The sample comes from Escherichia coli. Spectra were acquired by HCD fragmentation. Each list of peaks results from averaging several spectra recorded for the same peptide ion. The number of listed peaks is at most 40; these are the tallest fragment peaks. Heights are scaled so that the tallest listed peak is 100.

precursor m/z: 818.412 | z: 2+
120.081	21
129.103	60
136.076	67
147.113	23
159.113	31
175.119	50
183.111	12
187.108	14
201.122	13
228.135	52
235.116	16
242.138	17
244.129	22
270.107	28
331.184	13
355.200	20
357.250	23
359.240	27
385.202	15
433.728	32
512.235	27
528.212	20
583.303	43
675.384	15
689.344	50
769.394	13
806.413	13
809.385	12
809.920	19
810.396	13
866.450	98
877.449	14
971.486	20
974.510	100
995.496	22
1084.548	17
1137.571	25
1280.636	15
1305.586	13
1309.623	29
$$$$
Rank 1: LNVGDYPAMSITQAR (0.99)
Elemental formula: C70H114N20O23S
Matched intensity: 32%
Bonds covered: 8 of 14
Interpreted peaks: {"imm Y": 136.076, "y1": 175.119, "b2": 228.135, "y6": 675.384, "y7": 806.413, "y8": 877.449, "y9": 974.510, "y10": 1137.571, "y12": 1309.623}